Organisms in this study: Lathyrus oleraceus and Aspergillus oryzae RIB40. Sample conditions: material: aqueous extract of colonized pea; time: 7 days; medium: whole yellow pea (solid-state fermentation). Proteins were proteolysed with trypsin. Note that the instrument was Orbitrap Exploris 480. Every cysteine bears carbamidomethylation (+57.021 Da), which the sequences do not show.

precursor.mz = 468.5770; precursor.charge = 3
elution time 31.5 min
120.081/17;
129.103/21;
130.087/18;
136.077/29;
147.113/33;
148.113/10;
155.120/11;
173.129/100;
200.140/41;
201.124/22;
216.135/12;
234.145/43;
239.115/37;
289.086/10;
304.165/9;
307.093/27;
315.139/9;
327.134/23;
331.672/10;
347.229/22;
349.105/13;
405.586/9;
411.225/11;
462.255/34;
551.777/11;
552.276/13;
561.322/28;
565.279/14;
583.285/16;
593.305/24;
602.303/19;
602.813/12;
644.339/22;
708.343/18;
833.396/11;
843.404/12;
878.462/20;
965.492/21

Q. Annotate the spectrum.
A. y1 +K at 147.113, y2 +S at 234.145, y3 +I at 347.229, y4 +D at 462.255, y5 +V at 561.322, y7^2+ +PY at 411.225, y8 +G at 878.462, y9 +S at 965.492, y10^2+ +H at 551.777, y11^2+ +T at 602.303, b2 +TV at 201.124, b6 at 583.285, b8 +PY at 843.404, y1-H2O at 129.103, y1-NH3 at 130.087, y2-H2O at 216.135, y11-H2O^2+ at 593.305, b6-H2O at 565.279, b7-H2O^2+ at 331.672, a2 at 173.129, TH internal at 239.115, imm. Y at 136.077, y10^2+ iso1 at 552.276

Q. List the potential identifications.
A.
* TVTHSGPYVDISK [0.99]

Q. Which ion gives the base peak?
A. The ion a2 accounts for m/z 173.129: the first 2 residues (TV), charge 1+, minus CO.

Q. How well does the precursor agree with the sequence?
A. Taking 468.5770 as the calculated m/z, the error equals -0.1 ppm.

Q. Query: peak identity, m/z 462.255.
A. m/z 462.255: y4, the last 4 residues (DISK), charge 1+.

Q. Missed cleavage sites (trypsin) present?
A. Zero.